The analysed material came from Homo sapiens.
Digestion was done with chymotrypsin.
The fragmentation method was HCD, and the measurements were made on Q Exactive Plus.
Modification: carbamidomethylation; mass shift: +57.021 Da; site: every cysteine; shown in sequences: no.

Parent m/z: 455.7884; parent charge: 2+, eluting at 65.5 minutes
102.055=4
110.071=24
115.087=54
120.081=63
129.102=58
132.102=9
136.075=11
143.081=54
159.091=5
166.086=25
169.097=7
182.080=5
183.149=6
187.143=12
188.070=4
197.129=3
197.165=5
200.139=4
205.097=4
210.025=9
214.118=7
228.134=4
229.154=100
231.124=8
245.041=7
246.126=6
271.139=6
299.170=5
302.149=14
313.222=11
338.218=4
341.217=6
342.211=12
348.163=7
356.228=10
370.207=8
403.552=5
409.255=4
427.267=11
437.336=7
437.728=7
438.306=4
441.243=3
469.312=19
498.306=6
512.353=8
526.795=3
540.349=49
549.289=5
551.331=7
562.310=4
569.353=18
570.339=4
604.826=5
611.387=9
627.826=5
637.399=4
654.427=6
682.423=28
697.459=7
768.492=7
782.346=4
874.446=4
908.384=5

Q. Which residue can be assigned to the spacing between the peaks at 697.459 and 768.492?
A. Observed difference: 71.033. Matching residue: alanine (A). Residue mass: 71.037.

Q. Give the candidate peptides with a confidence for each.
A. AAAGVKALPL
Confidence in the match: secure, 99%

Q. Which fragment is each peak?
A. 115.087 (a2) | 132.102 (y1) | 143.081 (b2) | 214.118 (b3) | 228.134 (internal AGV) | 229.154 (y2) | 271.139 (b4) | 299.170 (internal AAGV) | 313.222 (internal KAL) | 342.211 (a5) | 356.228 (internal AGVK) | 370.207 (b5) | 498.306 (b6) | 551.331 (b7-H2O) | 654.427 (a8) | 682.423 (b8) | 697.459 (y7) | 768.492 (y8)